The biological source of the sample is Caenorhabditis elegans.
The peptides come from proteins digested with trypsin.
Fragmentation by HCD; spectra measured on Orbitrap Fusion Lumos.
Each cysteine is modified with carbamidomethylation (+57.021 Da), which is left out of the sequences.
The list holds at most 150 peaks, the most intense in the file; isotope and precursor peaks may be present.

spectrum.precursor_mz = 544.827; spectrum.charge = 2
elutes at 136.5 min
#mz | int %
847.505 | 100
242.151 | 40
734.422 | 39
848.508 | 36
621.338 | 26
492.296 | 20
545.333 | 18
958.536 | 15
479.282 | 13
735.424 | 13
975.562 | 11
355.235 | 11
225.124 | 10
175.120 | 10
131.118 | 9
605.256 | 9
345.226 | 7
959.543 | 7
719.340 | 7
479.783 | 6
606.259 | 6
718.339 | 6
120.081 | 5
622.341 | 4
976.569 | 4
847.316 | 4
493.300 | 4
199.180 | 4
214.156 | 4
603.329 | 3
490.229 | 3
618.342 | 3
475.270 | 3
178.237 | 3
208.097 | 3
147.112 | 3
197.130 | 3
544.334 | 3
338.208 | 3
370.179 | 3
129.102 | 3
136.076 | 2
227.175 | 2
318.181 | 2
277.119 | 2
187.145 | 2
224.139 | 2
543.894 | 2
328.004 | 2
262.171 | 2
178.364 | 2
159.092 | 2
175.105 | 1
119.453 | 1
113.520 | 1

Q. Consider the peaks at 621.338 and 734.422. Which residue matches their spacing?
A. Difference 113.084, in line with leucine or isoleucine (L/I) (residue mass 113.084).

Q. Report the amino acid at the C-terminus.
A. Arginine (R).

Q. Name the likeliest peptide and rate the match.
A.
* IQLLEFGLR (confident, 99%)

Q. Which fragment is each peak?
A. 175.120: y1; 345.226: y3; 492.296: y4; 621.338: y5; 734.422: y6; 847.505: y7; 975.562: y8; 242.151: b2; 355.235: b3; 475.270: y4-NH3; 603.329: y5-H2O; 958.536: y8-NH3; 479.282: y8-H2O²⁺; 224.139: b2-H2O; 225.124: b2-NH3; 338.208: b3-NH3; 214.156: a2; 199.180: internal LL-CO; 227.175: internal LL; 277.119: internal EF; 318.181: internal FGL; 120.081: immonium F; 479.783: y8-H2O²⁺ iso1; 493.300: y4 iso1; 622.341: y5 iso1; 735.424: y6 iso1; 848.508: y7 iso1; 959.543: y8-NH3 iso1; 976.569: y8 iso1

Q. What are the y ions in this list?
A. y1, y3, y4, y5, y6, y7 and y8.

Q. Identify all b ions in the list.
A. b2 and b3.

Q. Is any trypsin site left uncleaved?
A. No.